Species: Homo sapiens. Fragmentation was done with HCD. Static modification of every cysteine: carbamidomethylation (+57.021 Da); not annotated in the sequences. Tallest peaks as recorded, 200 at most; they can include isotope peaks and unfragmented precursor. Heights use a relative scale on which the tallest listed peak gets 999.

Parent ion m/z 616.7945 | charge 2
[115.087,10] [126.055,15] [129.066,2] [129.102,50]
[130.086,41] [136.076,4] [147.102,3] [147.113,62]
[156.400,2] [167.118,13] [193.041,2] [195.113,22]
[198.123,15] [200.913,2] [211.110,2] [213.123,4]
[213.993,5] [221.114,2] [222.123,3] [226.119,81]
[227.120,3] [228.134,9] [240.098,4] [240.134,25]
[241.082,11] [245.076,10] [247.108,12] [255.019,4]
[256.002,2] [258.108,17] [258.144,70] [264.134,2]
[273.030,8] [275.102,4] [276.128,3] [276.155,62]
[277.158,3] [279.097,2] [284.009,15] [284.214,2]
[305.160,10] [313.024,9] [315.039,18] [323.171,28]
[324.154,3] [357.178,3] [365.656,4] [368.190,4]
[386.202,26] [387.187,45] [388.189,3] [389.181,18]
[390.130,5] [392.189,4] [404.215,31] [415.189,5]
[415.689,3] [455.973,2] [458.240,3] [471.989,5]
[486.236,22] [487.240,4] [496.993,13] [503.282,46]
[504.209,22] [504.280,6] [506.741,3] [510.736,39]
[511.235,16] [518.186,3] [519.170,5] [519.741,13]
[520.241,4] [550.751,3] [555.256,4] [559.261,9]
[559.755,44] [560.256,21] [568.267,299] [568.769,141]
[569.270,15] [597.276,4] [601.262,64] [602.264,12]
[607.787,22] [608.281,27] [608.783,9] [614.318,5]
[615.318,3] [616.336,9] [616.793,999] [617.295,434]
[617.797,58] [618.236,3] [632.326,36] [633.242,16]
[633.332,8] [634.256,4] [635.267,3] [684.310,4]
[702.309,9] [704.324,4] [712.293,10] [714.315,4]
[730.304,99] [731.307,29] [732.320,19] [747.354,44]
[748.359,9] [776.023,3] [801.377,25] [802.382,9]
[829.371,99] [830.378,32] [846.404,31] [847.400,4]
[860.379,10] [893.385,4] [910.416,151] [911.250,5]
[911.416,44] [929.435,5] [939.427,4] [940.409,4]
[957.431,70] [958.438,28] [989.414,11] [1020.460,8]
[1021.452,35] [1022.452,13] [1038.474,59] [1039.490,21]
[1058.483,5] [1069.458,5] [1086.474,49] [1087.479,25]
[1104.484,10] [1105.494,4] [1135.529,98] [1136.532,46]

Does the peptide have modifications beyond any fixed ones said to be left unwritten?
Nope.

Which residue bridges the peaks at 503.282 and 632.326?
The gap comes to 129.044. The residue that fits is glutamate (E), residue mass 129.043.

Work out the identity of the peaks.
147.113  y1
276.155  y2
404.215  y3
503.282  y4
632.326  y5
747.354  y6
910.416  y7
1038.474  y8
519.741  y8^2
1135.529  y9
568.267  y9^2
195.113  b2
323.171  b3
486.236  b4
601.262  b5
730.304  b6
829.371  b7
957.431  b8
1086.474  b9
129.102  y1-H2O
130.086  y1-NH3
258.144  y2-H2O
386.202  y3-H2O
387.187  y3-NH3
614.318  y5-H2O
893.385  y7-NH3
1020.460  y8-H2O
1021.452  y8-NH3
510.736  y8-H2O^2
559.261  y9-H2O^2
559.755  y9-NH3^2
305.160  b3-H2O
712.293  b6-H2O
939.427  b8-H2O
940.409  b8-NH3
1069.458  b9-NH3
167.118  a2
458.240  a4
702.309  a6
801.377  a7
929.435  a8
1058.483  a9
607.787  prec-H2O^2
608.281  prec-NH3^2
616.793  prec^2
198.123  internal PQ-CO
226.119  internal PQ
228.134  internal VQ
240.098  internal QE-H2O
245.076  internal DE
258.108  internal QE
279.097  internal YD
357.178  internal EVQ
389.181  internal PQY
504.209  internal PQYD
732.320  internal PQYDEV
136.076  Y immonium
227.120  internal PQ isotope
277.158  y2 isotope
388.189  y3-NH3 isotope
487.240  b4 isotope
511.235  y8-H2O^2 isotope
520.241  y8^2 isotope
560.256  y9-NH3^2 isotope
568.769  y9^2 isotope
569.270  y9^2 2nd isotope
602.264  b5 isotope
608.783  prec-NH3^2 isotope
615.318  y5-H2O isotope
617.295  prec^2 isotope
617.797  prec^2 2nd isotope
633.332  y5 isotope
731.307  b6 isotope
748.359  y6 isotope
802.382  a7 isotope
830.378  b7 isotope
911.416  y7 isotope
958.438  b8 isotope
1022.452  y8-NH3 isotope
1087.479  b9 isotope
1136.532  y9 isotope

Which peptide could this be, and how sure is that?
PPQYDEVQEK [0.99]